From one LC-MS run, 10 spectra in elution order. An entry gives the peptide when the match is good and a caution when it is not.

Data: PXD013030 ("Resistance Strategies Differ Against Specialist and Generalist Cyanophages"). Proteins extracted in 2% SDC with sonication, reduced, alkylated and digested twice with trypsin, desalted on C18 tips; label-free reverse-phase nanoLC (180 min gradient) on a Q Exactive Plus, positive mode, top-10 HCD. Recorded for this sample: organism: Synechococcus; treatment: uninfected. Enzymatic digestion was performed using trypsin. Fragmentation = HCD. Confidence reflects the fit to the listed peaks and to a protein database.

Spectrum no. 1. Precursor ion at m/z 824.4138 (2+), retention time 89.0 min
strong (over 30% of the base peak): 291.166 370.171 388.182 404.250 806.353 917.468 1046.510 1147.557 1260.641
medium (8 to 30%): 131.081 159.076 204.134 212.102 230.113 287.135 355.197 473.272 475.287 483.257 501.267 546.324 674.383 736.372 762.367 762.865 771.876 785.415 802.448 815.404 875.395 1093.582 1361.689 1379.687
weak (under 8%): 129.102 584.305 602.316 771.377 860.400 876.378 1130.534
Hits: no peptide assigned

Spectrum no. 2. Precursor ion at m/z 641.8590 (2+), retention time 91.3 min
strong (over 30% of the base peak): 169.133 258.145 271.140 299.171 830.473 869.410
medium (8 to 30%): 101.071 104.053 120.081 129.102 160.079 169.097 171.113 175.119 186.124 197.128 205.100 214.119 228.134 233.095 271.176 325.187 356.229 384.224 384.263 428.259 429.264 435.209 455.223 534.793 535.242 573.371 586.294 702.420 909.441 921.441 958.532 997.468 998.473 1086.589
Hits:
1. PVQQGAESIVVR: almost certain
Mods: none; Error: -0.5 ppm; Explained intensity: 28%; Order not fixed by the main ion series: P1-V2, G5-A6, S8-V11
Annotated peaks:
101.071,Imm-Q
169.133,a2
175.119,y1
197.128,b2
325.187,b3
356.229,y3-17
534.793,y10-18(2+)
573.371,y5
702.420,y6
830.473,y8
958.532,y9
1086.589,y10

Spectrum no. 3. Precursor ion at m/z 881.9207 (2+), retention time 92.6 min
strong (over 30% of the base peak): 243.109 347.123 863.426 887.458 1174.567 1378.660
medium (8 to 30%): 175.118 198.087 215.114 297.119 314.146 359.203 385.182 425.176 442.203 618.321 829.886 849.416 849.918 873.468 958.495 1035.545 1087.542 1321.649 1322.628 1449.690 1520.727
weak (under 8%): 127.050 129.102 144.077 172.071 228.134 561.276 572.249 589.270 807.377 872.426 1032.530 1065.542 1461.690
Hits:
1. [+57.0215]-NAAAGFSEAPTASATPSR: more likely than not
Annotated peaks:
144.077,a1
172.071,b1
175.118,y1
215.114,a2
243.109,b2
297.119,b3-17
314.146,b3
359.203,y3
385.182,b4
425.176,b5-17
442.203,b5
561.276,a6
572.249,b6-17
589.270,b6
618.321,y6
887.458,y9
958.495,y10
1087.542,y11
1174.567,y12
1378.660,y14
1449.690,y15
1520.727,y16

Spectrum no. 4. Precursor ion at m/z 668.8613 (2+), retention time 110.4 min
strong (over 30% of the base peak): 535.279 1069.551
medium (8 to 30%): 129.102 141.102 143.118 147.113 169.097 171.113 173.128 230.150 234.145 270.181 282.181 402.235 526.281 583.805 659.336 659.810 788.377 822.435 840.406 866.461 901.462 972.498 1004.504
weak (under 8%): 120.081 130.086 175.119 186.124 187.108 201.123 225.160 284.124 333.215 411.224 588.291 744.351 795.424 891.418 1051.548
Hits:
1. GIDK[+57.0215]ASDFLVSK: about even
2. GID[+57.0215]KASDFLVSK: less likely
Annotated peaks (best match):
120.081,Imm-F
129.102,y1-18
130.086,y1-17
143.118,a2
147.113,y1
171.113,b2
234.145,y2
333.215,y3
583.805,y10(2+)
744.351,b7
795.424,y7
866.461,y8
891.418,b8
1004.504,b9

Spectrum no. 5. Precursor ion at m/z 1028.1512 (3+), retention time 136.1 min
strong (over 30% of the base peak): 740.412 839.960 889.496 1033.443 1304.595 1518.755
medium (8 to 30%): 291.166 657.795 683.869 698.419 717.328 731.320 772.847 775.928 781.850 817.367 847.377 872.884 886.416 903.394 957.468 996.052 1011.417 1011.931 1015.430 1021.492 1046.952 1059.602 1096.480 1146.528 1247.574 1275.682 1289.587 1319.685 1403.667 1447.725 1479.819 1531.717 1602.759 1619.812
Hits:
1. RSFEQTHGENQFTAGDTDAVGTEVLVSGK selected as M+2: highly likely
Mods: none; Explained intensity: 47%; Order not fixed by the main ion series: R1-H7, G8-Q11, G15-D16, T17-D18, G21-V24, L25-V26, S27-K29
Annotated peaks:
291.166,y3
657.795,b11(2+)
731.320,b12(2+)
772.847,b13-18(2+)
781.850,b13(2+)
817.367,b14(2+)
886.416,b7
889.496,y9
903.394,b16(2+)
1011.417,b18(2+)
1021.492,p-18(3+)
1046.952,b19(2+)
1059.602,y11
1096.480,b20(2+)
1275.682,y13
1289.587,b24(2+)
1447.725,y15
1518.755,y16
1619.812,y17

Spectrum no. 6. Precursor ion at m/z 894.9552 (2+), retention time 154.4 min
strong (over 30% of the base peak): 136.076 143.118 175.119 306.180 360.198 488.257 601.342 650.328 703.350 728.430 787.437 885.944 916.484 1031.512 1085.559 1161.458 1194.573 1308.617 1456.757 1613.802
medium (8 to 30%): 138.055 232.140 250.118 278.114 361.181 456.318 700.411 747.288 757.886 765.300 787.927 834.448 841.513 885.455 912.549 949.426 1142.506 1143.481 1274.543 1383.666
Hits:
1. RGFNIDSLAVGPAEADR selected as M+1: more likely than not
Annotated peaks:
175.119,y1
361.181,y3
703.350,b6
885.455,y9
885.944,p-17(2+)
1085.559,y11
1613.802,b16

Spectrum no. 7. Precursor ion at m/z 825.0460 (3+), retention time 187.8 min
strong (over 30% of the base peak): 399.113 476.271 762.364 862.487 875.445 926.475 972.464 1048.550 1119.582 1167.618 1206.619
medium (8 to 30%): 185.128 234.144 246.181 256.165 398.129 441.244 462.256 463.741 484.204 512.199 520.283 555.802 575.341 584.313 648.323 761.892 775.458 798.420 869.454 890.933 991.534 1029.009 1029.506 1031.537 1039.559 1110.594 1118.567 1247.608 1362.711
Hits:
1. EGN[+0.9840]DLYEEFKESGVINADDLSK: highly likely
Mods: deamidation on N3; Error: -0.7 ppm; Explained intensity: 39%; Order not fixed by the main ion series: E1-D4, F9-K10, G13-V14, A17-D18, D19-L20, S21-K22
Annotated peaks:
234.144,y2
399.113,b4-18
462.256,y4
512.199,b5-18
648.323,y6
761.892,y14(2+)
762.364,y7
875.445,y8
890.933,y16(2+)
972.464,y17(2+)
1029.009,y18(2+)
1029.506,y18(2+) M+1
1031.537,y10
1118.567,y11
1247.608,y12

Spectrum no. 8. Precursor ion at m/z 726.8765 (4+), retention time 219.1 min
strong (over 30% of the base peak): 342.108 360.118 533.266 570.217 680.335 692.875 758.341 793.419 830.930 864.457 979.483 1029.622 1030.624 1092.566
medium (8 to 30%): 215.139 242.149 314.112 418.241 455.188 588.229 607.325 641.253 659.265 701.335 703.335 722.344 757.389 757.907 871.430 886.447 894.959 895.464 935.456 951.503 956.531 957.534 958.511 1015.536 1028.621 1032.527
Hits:
1. TLLSMDNVQLQFEPAAIHAIAQEAHR selected as M+1: highly likely
Mods: none; Explained intensity: 28%; Order not fixed by the main ion series: T1-L2, L3-V8, P14-I17, A19-R26
Annotated peaks:
215.139,b2
692.875,y13(2+)
757.389,y14(2+)
758.341,b7-17
830.930,y15(2+)
886.447,y16-17(2+)
894.959,y16(2+)
895.464,y8
951.503,y17(2+)
1015.536,y18(2+)
1032.527,y9

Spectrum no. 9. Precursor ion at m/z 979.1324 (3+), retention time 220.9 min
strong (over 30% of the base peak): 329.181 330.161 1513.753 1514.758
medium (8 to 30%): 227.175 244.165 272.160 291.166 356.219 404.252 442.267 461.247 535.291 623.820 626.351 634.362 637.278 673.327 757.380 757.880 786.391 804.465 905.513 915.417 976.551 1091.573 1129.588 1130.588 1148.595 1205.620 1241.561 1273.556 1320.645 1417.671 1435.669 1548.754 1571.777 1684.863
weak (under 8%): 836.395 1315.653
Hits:
1. ILEWGDGGSPNM[+15.9949]ILDDGGDATGLVMLGSK selected as M+1: highly likely
Mods: oxidation on M12; Explained intensity: 36%; Order not fixed by the main ion series: W4-S9, P10-M12, G22-L23, G27-K29
Annotated peaks:
227.175,b2
272.160,int(TGL)
291.166,y3
356.219,b3
404.252,y4
535.291,y5
634.362,y6
804.465,y8
905.513,y9
915.417,b9
976.551,y10
1091.573,y11
1130.588,y12-18
1148.595,y12
1205.620,y13
1273.556,b12
1320.645,y14
1417.671,y15-18
1435.669,y15
1548.754,y16

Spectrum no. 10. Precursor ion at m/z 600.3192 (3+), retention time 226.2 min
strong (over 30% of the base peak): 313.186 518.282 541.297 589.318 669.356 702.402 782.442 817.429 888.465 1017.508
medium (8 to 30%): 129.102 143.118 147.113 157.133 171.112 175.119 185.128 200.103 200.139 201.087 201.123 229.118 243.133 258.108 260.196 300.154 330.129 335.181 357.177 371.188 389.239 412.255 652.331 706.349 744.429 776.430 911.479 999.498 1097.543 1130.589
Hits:
1. LAQVEQLEADLAEQ[+0.9840]LK: almost certain
Mods: deamidation on Q14; Error: -0.1 ppm; Explained intensity: 89%; Order not fixed by the main ion series: L1-A2
Annotated peaks:
129.102,y1-18
147.113,y1
157.133,a2
185.128,b2
200.103,int(AQ)
201.087,int(EA)
201.123,int(VE-28)
229.118,int(VE)
243.133,int(LE)
258.108,int(EQ)
260.196,y2
300.154,int(ADL)
313.186,b3
330.129,int(AEQ[+0.9840])
357.177,int(QVE)
389.239,y3
412.255,b4
518.282,y4
541.297,b5
589.318,y5
652.331,b6-17
669.356,b6
702.402,y6
782.442,b7
817.429,y7
888.465,y8
911.479,b8
999.498,y9-18
1017.508,y9
1097.543,b10
1130.589,y10